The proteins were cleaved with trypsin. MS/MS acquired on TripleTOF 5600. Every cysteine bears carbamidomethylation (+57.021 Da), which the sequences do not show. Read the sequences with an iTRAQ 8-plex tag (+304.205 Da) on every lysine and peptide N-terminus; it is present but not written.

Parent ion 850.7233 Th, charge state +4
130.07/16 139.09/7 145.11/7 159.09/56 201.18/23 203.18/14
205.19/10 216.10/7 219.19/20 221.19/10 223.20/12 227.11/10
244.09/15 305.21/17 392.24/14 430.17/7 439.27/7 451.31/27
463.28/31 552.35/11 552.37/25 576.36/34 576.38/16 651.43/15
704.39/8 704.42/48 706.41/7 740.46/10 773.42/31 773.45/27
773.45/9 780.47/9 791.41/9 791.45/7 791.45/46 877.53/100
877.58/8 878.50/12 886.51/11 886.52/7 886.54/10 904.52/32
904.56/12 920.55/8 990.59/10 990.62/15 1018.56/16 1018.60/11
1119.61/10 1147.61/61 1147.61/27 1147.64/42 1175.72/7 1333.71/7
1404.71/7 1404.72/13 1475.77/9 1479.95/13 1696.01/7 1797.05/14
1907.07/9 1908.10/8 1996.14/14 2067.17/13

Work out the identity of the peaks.
y5 877.53 | imm(W) 159.09 | b4 704.42 | b5 791.45 | b3 576.36 | b2 463.28 | b5-H2O 773.45 | y1 451.31 | b8 1147.61 | y2 552.37 | whole tag 305.21 | y3 651.43 | y6 990.62 | y13 1996.14 | b1 392.24 | y11 1797.05 | y8 1479.95 | y14 2067.17 | b10 1404.72 | b7 1018.60 | a7 990.59 | b11 1475.77 | y4 780.47 | y12-H2O 1907.07 | y12-NH3 1908.10 | NEW internal 430.17 | QS internal 216.10 | b6-H2O 886.52 | y5^2 439.27 | y10 1696.01 | b9 1333.71

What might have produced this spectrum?
1. SALQSINEWAAQTTDGKLPEVTK: 99%

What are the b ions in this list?
b1, b2, b3, b4, b5, b7, b8, b9, b10 and b11.

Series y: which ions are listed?
y1, y2, y3, y4, y5, y6, y8, y10, y11, y13 and y14.

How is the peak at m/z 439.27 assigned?
You are looking at y5^2 at m/z 439.27, which corresponds to the last 5 residues (PEVTK), charge 2+.

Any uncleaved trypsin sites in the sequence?
1 missed, following K17.